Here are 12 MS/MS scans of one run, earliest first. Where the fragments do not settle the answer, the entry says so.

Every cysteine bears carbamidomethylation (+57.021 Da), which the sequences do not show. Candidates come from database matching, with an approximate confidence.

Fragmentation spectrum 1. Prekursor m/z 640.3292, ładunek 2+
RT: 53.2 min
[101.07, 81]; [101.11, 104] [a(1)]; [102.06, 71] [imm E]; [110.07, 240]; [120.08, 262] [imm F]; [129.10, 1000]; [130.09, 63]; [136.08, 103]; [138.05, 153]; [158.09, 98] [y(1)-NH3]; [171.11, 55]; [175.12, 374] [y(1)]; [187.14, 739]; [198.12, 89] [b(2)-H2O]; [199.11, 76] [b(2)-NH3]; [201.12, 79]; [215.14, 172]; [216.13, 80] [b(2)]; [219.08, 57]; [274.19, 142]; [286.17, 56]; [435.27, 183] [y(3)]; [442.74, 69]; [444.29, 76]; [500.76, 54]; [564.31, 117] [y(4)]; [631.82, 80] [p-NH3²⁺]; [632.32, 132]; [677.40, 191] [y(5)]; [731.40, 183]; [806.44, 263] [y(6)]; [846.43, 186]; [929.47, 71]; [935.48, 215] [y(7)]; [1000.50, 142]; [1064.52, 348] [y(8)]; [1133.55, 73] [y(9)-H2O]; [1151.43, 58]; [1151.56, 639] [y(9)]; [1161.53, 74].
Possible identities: {"KSEEEIEFLR": 0.99}
Precursor error: -1.4 ppm
Bond coverage: 8 of 9
Protein's organism: Dicentrarchus labrax
Residues the ladder does not order: F8-L9

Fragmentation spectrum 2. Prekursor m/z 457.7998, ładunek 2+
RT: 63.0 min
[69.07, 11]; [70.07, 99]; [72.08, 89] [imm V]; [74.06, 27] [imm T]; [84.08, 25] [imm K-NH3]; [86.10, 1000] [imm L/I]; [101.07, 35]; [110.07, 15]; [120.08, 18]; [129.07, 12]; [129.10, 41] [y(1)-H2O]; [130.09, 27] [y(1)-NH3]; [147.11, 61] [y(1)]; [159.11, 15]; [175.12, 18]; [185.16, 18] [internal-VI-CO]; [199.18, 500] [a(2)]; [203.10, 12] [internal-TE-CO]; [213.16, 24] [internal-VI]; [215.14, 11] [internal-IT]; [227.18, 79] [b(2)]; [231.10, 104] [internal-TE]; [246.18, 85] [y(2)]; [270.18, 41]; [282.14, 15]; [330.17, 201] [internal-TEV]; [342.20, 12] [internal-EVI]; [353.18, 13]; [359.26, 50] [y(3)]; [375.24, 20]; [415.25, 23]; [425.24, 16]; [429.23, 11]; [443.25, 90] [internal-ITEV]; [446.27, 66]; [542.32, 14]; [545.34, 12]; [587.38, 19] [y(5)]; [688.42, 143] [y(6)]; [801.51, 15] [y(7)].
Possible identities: {"LITEVIVK": 0.99}
Precursor error: +0.2 ppm
Bond coverage: 6 of 7
Protein's organism: Dicentrarchus labrax
Residues the ladder does not order: E4-V5

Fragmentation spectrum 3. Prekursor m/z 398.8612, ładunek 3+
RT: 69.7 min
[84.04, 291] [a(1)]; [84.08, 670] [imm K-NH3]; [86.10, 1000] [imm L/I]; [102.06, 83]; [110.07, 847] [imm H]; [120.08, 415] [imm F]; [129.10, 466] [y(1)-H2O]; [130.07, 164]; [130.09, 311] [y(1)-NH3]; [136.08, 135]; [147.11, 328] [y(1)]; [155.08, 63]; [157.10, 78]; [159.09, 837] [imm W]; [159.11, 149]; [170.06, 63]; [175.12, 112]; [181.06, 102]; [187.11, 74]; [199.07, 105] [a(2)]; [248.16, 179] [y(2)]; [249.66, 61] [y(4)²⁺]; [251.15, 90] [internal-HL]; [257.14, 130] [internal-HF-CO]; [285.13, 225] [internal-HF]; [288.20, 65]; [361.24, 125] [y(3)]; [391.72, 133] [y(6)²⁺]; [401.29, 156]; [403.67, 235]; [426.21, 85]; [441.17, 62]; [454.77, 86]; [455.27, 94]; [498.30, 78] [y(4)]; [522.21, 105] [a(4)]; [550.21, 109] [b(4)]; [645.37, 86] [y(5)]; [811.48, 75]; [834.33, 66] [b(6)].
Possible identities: {"[Gln->pyro-Glu]-QDWHFHLTK": 0.99}
Precursor error: -0.0 ppm
Bond coverage: 6 of 8
Protein's organism: Dicentrarchus labrax
Residues the ladder does not order: Q1-W3

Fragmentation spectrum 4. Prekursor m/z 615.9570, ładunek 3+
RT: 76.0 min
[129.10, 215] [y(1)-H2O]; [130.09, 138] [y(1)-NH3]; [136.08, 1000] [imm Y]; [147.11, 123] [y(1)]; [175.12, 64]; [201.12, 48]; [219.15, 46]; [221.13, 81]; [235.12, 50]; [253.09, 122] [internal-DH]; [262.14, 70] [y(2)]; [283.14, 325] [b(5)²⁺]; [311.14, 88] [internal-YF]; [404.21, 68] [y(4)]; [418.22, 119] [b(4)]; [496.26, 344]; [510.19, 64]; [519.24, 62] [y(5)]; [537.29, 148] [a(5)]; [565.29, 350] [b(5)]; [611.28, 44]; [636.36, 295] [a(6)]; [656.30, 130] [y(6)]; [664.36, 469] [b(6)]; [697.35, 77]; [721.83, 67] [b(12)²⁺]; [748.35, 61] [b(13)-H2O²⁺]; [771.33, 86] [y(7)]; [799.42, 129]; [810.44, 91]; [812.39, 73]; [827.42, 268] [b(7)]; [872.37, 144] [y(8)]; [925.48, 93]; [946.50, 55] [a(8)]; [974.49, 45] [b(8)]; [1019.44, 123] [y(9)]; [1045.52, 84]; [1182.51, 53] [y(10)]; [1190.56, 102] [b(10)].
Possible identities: {"RGFGFVYFTDHDAADK": 0.99}
Precursor error: +0.5 ppm
Bond coverage: 11 of 15
Protein's organism: Dicentrarchus labrax
Residues the ladder does not order: R1-G4

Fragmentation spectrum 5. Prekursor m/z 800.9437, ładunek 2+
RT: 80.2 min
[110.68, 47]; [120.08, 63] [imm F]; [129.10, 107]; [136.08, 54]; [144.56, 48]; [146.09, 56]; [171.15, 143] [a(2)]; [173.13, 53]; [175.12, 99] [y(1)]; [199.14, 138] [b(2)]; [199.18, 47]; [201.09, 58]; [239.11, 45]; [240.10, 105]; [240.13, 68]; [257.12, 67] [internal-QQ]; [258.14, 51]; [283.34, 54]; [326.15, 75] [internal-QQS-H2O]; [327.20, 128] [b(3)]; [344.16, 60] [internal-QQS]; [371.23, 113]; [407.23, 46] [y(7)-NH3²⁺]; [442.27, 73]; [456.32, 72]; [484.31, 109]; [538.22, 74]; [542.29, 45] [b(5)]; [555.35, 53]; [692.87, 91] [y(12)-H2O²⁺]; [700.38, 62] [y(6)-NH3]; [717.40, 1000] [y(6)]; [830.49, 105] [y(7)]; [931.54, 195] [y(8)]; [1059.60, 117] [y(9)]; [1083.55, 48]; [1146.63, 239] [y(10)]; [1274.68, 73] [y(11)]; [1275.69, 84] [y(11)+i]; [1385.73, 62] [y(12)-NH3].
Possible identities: {"VVQQSQTIPGFLQR": 0.99}
Precursor error: -0.3 ppm
Bond coverage: 8 of 13
Residues the ladder does not order: P9-Q13

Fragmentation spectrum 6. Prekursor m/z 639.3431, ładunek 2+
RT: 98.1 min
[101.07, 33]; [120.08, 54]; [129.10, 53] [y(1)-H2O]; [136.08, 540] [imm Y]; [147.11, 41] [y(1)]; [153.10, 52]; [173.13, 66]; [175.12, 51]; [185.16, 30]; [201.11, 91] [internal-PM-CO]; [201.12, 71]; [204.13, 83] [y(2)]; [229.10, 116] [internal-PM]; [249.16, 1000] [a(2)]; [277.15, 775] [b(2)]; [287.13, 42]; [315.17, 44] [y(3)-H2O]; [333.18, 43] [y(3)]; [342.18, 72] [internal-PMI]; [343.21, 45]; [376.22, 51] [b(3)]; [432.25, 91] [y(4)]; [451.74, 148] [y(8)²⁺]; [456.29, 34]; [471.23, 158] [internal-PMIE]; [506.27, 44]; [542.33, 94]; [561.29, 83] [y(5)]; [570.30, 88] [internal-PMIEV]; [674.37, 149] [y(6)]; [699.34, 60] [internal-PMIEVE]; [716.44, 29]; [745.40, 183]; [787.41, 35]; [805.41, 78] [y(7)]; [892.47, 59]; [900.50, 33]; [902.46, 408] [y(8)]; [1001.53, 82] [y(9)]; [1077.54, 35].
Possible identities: {"YIVPMIEVEGK": 0.99}
Precursor error: -1.6 ppm
Bond coverage: 9 of 10
Protein's organism: Dicentrarchus labrax
Residues the ladder does not order: Y1-I2

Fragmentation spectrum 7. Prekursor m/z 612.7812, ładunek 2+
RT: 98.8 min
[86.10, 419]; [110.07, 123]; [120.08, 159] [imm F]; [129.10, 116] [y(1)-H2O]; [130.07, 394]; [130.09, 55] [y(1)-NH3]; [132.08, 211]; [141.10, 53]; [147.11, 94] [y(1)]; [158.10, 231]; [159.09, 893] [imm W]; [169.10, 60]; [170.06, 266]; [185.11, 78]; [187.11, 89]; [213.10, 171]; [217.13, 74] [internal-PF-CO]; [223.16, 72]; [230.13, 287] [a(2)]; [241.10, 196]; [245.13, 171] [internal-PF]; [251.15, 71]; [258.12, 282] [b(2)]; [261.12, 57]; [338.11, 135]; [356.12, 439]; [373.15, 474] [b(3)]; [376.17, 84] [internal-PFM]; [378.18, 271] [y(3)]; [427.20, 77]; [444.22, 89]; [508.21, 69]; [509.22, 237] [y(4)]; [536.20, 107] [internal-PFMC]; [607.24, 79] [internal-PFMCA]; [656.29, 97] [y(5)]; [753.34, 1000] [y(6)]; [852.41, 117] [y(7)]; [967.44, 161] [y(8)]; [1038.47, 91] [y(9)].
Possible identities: {"WADVPFMCAK": 0.99}
Precursor error: +0.9 ppm
Bond coverage: 8 of 9
Protein's organism: Dicentrarchus labrax
Residues the ladder does not order: C8-A9

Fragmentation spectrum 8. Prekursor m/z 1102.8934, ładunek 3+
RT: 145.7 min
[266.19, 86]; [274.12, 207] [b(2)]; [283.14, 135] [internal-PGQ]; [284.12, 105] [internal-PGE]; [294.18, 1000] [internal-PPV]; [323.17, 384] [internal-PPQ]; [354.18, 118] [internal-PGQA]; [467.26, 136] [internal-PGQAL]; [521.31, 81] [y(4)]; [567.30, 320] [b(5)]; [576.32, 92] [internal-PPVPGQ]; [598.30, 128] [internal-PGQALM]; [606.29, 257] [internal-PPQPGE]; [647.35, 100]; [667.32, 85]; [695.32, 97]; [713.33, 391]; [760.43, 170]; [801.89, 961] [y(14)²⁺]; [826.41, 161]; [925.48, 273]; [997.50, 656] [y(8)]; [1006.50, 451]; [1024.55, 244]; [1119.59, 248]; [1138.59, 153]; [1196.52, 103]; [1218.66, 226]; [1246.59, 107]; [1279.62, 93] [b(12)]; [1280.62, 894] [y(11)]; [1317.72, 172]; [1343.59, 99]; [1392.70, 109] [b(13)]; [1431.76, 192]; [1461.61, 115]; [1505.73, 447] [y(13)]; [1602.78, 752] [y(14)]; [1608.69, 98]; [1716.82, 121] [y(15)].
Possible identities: {"LCPPVPGQALMDLVVNPPQPGEPSYENFIK": 0.90}
Precursor error: +3.6 ppm
Bond coverage: 10 of 29
Protein's organism: Dicentrarchus labrax
Residues the ladder does not order: L1-C2, P3-V5, P6-D12, P18-Q19, P20-E22, P23-E26, N27-K30

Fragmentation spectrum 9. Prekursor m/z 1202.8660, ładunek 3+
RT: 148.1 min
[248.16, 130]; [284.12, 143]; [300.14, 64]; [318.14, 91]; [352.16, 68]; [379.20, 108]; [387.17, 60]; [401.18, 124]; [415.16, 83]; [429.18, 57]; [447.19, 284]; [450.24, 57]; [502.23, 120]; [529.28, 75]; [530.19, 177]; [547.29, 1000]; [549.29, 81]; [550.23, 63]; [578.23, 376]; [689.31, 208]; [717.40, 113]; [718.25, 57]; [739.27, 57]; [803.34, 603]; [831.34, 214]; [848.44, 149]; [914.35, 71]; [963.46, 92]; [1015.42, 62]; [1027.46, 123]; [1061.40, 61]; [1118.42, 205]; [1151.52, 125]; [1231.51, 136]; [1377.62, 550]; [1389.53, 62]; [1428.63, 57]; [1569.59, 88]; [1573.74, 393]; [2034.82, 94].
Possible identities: no peptide assigned

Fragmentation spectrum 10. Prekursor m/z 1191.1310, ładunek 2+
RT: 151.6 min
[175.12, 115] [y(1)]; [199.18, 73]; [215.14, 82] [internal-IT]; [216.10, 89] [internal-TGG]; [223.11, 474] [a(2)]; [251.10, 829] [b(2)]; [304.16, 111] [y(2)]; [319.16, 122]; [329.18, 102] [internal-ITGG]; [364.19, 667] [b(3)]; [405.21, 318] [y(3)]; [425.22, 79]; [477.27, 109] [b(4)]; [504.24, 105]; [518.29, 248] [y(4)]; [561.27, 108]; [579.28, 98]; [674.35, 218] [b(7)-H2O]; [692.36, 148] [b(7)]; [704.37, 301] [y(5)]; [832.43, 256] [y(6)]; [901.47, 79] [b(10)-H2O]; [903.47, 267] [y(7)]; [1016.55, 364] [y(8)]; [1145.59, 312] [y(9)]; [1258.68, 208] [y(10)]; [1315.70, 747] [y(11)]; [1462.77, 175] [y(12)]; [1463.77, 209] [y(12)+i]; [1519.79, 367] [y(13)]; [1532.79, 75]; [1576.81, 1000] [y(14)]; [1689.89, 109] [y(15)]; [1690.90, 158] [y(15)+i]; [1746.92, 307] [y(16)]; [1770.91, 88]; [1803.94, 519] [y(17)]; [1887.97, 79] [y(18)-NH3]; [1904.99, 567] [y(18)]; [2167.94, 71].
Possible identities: {"SYIITGGLGGFGLELAQWLTER": 0.99}
Precursor error: +2.0 ppm
Bond coverage: 20 of 21
Residues the ladder does not order: S1-Y2

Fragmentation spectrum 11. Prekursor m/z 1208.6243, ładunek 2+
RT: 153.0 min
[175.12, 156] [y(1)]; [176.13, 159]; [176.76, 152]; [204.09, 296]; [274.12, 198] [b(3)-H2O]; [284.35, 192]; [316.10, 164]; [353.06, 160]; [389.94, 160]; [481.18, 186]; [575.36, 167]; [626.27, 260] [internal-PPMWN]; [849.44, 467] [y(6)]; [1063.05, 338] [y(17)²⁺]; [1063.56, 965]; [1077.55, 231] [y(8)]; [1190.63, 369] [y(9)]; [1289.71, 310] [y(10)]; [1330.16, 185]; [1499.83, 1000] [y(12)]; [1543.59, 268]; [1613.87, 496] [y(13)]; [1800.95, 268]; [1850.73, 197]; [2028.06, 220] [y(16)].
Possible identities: {"GSFPPMWNPIVLLDFNNLWR": 0.90}
Precursor error: +5.9 ppm
Bond coverage: 9 of 19
Protein's organism: Dicentrarchus labrax
Residues the ladder does not order: G1-F3, P5-W7, P9-I10, L13-D14, F15-W19

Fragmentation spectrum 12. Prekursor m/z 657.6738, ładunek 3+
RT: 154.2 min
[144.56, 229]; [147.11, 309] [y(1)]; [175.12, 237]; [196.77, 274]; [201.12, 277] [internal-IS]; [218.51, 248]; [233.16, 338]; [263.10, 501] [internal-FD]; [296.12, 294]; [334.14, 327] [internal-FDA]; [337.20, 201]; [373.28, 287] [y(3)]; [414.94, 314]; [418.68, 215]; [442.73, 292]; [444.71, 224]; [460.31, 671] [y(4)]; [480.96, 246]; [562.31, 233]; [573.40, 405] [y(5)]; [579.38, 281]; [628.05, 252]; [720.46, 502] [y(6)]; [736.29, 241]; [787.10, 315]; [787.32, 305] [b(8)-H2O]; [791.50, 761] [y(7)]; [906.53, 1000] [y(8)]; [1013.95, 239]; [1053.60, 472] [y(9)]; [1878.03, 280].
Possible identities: {"GGPTDTEFLFDAFISLIK": 0.90}
Precursor error: -2.1 ppm
Bond coverage: 8 of 17
Protein's organism: Dicentrarchus labrax
Residues the ladder does not order: G1-L9

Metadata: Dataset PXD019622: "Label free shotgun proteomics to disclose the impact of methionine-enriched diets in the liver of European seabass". The sample under study is from Dicentrarchus labrax. Recorded for this sample: material: liver; time: 85 days of feeding. Digestion: trypsin. The peptides were measured on Q Exactive.